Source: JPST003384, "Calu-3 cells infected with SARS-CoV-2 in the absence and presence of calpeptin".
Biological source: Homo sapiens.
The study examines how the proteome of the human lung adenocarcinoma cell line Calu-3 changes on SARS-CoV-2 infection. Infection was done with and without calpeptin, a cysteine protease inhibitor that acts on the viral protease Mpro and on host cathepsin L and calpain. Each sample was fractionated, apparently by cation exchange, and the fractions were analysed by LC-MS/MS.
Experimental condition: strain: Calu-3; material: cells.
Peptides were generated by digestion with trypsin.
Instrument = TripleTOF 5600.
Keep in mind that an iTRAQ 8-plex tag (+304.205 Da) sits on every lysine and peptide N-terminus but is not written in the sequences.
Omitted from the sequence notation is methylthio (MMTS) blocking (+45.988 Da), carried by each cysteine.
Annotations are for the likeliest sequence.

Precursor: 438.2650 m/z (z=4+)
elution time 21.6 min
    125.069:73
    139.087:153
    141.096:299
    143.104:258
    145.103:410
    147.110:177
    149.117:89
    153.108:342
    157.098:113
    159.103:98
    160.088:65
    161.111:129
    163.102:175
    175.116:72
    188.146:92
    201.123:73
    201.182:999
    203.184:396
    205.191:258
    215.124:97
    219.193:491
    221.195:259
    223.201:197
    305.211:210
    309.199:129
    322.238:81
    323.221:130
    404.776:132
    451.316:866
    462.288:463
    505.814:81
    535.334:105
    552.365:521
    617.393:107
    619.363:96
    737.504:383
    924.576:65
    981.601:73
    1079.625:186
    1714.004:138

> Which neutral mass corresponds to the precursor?
Take the m/z, subtract 1.00728, multiply what remains by 4, and you get 1749.031 Da.

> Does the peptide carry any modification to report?
Negative.

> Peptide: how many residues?
Length: 8 residues.

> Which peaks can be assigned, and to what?
451.316 (y1); 552.365 (y2); 737.504 (b1); 404.776 (b2++); 462.288 (b3++); 505.814 (b4++); 535.334 (y2-NH3); 1079.625 (b5-H2O); 305.211 (intact tag)

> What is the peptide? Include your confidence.
KADSSTTK, 0.99

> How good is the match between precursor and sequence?
The mass error is -5.2 ppm, as the calculated m/z is 438.2673.

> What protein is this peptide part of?
Protein DEK (DEK, P35659), residues 284 to 291.

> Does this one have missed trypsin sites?
1 left uncut: after K1.

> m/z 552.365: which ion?
At m/z 552.365 the ion is y2, which denotes the last 2 residues (TK), charge 1+.